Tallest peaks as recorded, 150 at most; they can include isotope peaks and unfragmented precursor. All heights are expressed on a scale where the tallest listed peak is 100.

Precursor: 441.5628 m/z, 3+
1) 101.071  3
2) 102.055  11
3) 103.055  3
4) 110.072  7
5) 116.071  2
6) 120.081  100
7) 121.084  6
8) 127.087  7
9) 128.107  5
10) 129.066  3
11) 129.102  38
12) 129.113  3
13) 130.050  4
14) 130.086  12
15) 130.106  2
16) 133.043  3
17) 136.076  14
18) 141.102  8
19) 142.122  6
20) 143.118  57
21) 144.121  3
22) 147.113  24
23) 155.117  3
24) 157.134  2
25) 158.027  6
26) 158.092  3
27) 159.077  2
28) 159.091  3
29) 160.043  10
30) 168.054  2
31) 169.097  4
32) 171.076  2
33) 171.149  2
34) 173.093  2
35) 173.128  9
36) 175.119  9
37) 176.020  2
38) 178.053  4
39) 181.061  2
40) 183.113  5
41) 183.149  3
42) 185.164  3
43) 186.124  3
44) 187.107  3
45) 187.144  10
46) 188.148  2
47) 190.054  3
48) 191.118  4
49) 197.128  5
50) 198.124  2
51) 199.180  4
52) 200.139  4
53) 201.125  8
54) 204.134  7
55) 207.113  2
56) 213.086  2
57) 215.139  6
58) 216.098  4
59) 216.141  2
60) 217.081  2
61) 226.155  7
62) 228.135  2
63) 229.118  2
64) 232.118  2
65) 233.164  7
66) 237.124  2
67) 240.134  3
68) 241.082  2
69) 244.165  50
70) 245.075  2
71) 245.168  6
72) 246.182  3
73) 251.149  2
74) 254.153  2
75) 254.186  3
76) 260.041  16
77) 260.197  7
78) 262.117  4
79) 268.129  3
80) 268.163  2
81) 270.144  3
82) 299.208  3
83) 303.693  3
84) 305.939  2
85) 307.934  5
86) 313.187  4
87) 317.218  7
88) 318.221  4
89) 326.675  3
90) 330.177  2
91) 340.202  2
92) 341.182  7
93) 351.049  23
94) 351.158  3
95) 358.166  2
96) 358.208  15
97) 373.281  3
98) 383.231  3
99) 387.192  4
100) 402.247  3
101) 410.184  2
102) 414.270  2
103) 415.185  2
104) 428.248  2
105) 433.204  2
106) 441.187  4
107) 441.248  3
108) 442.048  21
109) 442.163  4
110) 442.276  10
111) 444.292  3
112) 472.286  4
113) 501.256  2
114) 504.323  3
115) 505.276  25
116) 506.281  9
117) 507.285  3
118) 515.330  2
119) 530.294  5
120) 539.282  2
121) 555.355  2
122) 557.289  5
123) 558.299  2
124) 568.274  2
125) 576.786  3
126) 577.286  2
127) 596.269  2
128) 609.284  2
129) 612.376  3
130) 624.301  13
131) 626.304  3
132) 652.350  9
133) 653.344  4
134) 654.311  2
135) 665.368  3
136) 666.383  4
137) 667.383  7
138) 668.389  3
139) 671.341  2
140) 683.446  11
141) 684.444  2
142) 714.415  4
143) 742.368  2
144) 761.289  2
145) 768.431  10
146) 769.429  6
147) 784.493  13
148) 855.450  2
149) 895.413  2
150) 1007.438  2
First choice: (cam)-LKEENFFNPK, probability 85%
PTMs: carbamidomethylation on the N-terminus | Calculated monoisotopic mass: 1321.6667 Da | Error: -0.1 ppm | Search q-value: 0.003 | Protein: Insulin-like growth factor 2 mRNA-binding protein 2 (Igf2bp2, Q5SF07) | Residues: 489-498 | Taxon: Mus musculus | Neutral mass: 1321.667 Da | Order taken from the database: none
Labelled peaks:
- immonium F, 120.081
- a1, 143.118
- y2, 244.165
- y1-H2O, 129.102
- y4, 505.276
- y1, 147.113
- y3, 358.208
- y1-NH3, 130.086
- immonium E, 102.055
- y4 13C, 506.281
- y5, 652.350
- b2-H2O^2, 141.102
- y2-H2O, 226.155
- y3-NH3, 341.182
- y2 13C, 245.168
- immonium F 13C, 121.084
- b4, 557.289
- int NF, 262.117
- b4-H2O^2, 270.144
- y9^2, 576.786
- y5^2, 326.675
- b2, 299.208
- a1 13C, 144.121
- y4 13C2, 507.285
- b5-NH3, 654.311
- b5, 671.341
- b3, 428.248
- b4-H2O, 539.282
- y9^2 13C, 577.286
- y8-NH3, 1007.438
- y9-NH3^2, 568.274

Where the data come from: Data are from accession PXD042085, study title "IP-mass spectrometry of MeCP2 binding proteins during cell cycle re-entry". Species sampled: Mus musculus. Experimental condition: strain: NIH3T3; material: cells; time: 9 hours. The proteins had been digested by trypsin. Measurements were performed with Q Exactive as the instrument.